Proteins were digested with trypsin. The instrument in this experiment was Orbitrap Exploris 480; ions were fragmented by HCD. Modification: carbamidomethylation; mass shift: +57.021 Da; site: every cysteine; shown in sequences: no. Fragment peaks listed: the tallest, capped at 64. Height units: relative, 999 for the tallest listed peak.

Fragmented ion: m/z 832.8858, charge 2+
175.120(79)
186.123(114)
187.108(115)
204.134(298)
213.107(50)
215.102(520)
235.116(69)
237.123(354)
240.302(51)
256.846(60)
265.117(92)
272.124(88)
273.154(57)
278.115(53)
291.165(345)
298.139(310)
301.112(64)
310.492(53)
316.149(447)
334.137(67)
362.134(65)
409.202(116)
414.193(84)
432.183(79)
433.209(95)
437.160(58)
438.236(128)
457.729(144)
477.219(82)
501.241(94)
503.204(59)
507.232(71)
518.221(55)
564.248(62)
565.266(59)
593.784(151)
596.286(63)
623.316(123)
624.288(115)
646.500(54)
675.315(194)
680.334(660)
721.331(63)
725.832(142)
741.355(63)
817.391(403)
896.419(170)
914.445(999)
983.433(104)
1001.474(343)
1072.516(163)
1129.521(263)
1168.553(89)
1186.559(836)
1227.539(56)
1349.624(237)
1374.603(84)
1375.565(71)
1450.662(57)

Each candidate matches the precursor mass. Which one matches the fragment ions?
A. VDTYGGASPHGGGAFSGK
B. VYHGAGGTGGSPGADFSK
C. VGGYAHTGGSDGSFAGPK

The peptide is VDTYGGASPHGGGAFSGK (A).

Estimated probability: 99%
Annotated peaks: y2-18 = 186.123 | a2 = 187.108 | y2 = 204.134 | b2 = 215.102 | internal PH = 235.116 | internal TY-28 = 237.123 | internal TY = 265.117 | y3-18 = 273.154 | internal YGG = 278.115 | y3 = 291.165 | b3-18 = 298.139 | b3 = 316.149 | y9^2 = 409.202 | y4 = 438.236 | y10^2 = 457.729 | internal PHGGGA = 477.219 | y11^2 = 501.241 | b5-18 = 518.221 | y13^2 = 565.266 | y14^2 = 593.784 | y7 = 623.316 | y15^2 = 675.315 | y8 = 680.334 | y16^2 = 725.832 | y9 = 817.391 | y10 = 914.445 | y11 = 1001.474 | y12 = 1072.516 | y13 = 1129.521 | y14-18 = 1168.553 | y14 = 1186.559 | b14 = 1227.539 | y15 = 1349.624 | b15 = 1374.603 | y16 = 1450.662